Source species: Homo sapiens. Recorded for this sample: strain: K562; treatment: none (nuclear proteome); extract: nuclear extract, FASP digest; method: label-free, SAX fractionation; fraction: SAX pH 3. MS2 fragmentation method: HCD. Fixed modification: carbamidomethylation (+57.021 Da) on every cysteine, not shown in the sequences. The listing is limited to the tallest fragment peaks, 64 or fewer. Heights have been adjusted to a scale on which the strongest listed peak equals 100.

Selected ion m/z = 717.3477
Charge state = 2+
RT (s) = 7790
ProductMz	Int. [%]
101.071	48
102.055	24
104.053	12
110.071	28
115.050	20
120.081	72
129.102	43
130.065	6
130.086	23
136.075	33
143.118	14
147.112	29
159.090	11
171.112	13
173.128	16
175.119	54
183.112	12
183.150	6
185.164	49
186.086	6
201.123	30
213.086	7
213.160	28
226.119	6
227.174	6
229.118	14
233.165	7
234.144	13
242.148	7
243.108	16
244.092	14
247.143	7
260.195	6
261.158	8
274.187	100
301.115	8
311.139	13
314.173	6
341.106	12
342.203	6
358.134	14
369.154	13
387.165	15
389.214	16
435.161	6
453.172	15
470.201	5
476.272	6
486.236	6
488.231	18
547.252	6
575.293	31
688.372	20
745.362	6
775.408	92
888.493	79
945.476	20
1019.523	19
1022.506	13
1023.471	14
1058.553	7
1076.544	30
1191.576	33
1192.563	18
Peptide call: GGQDGMLSIWDVR - 99%
Modified residues: none
Molecular formula: C61H96N18O20S
Precursor mass error: +2.8 ppm
Bonds covered: 11 of 12
Organism: Homo sapiens
Measured neutral mass: 1432.681 Da
Residues whose order the peaks leave open: none
What each peak is: immonium Q (101.071) | immonium M (104.053) | b2 (115.050) | immonium W (159.090) | internal-LS-CO (173.128) | y1 (175.119) | internal-LS-H2O (183.112) | internal-GQ (186.086) | internal-LS (201.123) | b3 (243.108) | internal-QD (244.092) | y2 (274.187) | internal-GQD (301.115) | b4-NH3 (341.106) | b4 (358.134) | y3 (389.214) | y4 (575.293) | y5 (688.372) | y6 (775.408) | y7 (888.493) | y8 (1019.523) | y9 (1076.544) | y10 (1191.576)